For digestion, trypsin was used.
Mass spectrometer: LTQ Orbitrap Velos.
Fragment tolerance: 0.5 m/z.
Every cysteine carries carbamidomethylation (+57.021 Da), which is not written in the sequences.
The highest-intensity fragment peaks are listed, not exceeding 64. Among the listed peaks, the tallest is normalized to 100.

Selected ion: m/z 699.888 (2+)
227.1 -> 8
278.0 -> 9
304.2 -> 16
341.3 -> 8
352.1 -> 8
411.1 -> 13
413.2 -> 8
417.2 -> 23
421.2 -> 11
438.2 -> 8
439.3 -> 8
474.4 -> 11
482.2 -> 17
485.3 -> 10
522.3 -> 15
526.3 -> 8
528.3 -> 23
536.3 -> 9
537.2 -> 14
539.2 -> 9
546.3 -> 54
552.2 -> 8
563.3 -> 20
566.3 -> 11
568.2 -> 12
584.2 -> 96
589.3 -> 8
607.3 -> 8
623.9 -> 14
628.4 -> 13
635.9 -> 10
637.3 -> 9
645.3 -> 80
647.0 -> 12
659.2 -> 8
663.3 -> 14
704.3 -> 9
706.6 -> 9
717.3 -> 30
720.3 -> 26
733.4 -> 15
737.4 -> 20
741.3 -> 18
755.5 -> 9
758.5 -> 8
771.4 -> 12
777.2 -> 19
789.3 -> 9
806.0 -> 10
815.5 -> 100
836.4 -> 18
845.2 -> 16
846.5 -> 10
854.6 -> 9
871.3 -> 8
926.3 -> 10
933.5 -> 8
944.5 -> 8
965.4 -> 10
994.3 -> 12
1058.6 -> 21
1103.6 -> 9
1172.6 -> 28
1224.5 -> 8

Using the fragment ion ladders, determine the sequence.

Neutral mass 1397.761 Da (precursor m/z 699.888, 2+).

y-ion series, C-terminus onward, starting at 19.018 (water plus a proton):
y2 304.2: +285.2 = perhaps E + R, or V + W (order unknown)
y3 417.2: +113.0 = L/I
y4 546.3: +129.1 = E
y5 645.3: +99.0 = V
y6 758.5: +113.2 = L/I
y7 815.5: +57.0 = G
y8 944.5: +129.0 = E
y9 1058.6: +114.1 = N
y10 1172.6: +114.0 = N
Intact peptide (MH+) less the final y ion: 226.2 = perhaps E + P, or L/I + L/I (order unknown)

b ladder from the N-terminus, baseline proton = 1.007:
b2 227.1: +226.1 = perhaps E + P, or L/I + L/I (order unknown)
b3 341.3: +114.2 = N
b5 584.2: +242.9 = perhaps D + K/Q, or E + N, or G + W, or R + S (order unknown)
b(n) 1224.5: +640.3 = an open gap
Step from the last b ion to MH+ less water: 156.3 = R

From b 1224.5, y 304.2 and the neutral mass: 128.9 = E

Sequence with mass gaps: <226.1>NNEGLVELER. Each L may be isoleucine.

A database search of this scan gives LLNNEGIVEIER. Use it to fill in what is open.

LL weighs 226.168, for the gap of 226.1.
Calculated mass 1397.751 Da; observed 1397.761 Da.

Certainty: 99%
What each peak is: b2+ (227.1), y2+ (304.2), b3+ (341.3), y3+ (417.2), b4-NH3+ (438.2), y4-H2O+ (528.3), y4+ (546.3), b5-H2O+ (566.3), b5+ (584.2), y5-NH3+ (628.4), y5+ (645.3), b7-NH3+ (737.4), y6+ (758.5), y7+ (815.5), b8-NH3+ (836.4), y8+ (944.5), b9-NH3+ (965.4), y9+ (1058.6), y10+ (1172.6), b11+ (1224.5)